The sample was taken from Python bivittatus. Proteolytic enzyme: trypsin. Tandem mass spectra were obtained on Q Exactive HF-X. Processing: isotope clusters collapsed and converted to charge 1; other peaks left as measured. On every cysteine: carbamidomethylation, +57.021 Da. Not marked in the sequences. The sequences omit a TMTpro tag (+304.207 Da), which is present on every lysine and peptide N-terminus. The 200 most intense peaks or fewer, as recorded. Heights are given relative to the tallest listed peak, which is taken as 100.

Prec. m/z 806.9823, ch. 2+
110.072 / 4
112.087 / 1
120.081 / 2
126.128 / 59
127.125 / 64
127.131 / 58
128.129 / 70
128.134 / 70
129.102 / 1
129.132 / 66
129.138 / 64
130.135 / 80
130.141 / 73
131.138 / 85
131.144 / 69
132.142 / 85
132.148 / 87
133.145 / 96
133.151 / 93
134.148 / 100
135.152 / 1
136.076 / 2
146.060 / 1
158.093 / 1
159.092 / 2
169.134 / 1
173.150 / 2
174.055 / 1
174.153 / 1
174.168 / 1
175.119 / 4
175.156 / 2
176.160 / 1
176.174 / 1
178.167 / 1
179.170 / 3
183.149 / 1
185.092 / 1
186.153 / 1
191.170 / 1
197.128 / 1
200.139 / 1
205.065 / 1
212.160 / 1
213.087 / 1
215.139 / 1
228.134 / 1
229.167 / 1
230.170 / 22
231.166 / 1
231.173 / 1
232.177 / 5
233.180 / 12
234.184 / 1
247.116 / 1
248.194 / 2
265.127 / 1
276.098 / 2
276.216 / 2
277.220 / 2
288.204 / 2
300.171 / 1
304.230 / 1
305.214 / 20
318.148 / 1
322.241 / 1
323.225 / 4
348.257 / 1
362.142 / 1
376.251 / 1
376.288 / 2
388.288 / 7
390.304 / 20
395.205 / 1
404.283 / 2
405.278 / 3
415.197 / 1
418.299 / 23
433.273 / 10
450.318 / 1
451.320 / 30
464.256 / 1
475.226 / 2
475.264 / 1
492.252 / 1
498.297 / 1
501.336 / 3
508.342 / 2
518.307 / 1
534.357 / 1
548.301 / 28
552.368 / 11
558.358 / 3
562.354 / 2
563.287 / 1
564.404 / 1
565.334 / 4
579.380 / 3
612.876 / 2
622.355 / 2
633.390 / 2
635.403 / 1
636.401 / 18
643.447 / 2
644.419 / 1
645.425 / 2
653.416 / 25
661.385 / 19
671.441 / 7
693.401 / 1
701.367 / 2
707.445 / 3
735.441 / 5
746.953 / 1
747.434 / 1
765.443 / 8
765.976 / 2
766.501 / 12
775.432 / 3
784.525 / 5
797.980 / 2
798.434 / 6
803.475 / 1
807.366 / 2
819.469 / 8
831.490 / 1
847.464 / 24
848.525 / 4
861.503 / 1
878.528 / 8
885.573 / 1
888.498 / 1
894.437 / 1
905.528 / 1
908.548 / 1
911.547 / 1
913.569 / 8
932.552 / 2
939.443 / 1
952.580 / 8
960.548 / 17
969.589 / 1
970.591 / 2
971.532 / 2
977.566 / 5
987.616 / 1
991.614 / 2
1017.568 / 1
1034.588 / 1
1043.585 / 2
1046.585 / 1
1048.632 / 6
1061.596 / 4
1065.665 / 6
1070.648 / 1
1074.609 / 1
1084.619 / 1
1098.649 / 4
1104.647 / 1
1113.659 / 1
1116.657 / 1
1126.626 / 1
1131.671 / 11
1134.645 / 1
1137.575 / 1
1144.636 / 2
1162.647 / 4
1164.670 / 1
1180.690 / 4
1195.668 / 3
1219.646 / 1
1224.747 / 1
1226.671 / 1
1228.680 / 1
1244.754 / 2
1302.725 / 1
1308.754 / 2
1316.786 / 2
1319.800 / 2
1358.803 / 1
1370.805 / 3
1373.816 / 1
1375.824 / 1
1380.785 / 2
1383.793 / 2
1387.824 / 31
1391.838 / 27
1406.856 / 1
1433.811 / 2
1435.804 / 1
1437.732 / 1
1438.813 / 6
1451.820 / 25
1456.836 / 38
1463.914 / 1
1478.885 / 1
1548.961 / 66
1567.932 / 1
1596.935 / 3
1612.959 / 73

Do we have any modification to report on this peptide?
Yes. What should be reported: oxidation on M2.

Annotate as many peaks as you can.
[(451.320, "y1 +K"), (579.380, "y2 +Q"), (636.401, "y3 +G"), (765.443, "y4 +E"), (878.528, "y5 +L"), (991.614, "y6 +L"), (1048.632, "y7 +G"), (1195.668, "y8 +M(+15.99)"), (418.299, "b1 +I"), (565.334, "b2 +M(+15.99)"), (622.355, "b3 +G"), (735.441, "b4 +L"), (848.525, "b5 +L"), (977.566, "b6 +E"), (1034.588, "b7 +G"), (1162.647, "b8 +Q"), (562.354, "y2-NH3"), (747.434, "y4-H2O"), (861.503, "y5-NH3"), (1131.671, "y8-CH4SO"), (501.336, "b2-CH4SO"), (558.358, "b3-CH4SO"), (671.441, "b4-CH4SO"), (784.525, "b5-CH4SO"), (913.569, "b6-CH4SO"), (970.591, "b7-CH4SO"), (1098.649, "b8-CH4SO"), (1144.636, "b8-H2O"), (390.304, "a1"), (707.445, "a4"), (1134.645, "a8"), (797.980, "p-H2O++"), (1612.959, "p"), (305.214, "whole tag"), (126.128, "tag reporter"), (127.125, "tag reporter"), (127.131, "tag reporter"), (128.129, "tag reporter"), (128.134, "tag reporter"), (129.132, "tag reporter"), (129.138, "tag reporter"), (130.135, "tag reporter"), (130.141, "tag reporter"), (131.138, "tag reporter"), (131.144, "tag reporter"), (132.142, "tag reporter"), (132.148, "tag reporter"), (133.145, "tag reporter"), (133.151, "tag reporter"), (134.148, "tag reporter"), (135.152, "tag reporter")]

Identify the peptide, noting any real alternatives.
IM(+15.99)GLLEGQK
How sure: 99%
Looks chimeric with: QDLWITTK (2+), giving b2 548.301, y2 552.368, y3 653.416, b3 661.385, y4 766.501, b4 847.464, y5 952.580, b5 960.548, b6 1061.596, y6 1065.665, y7 1180.690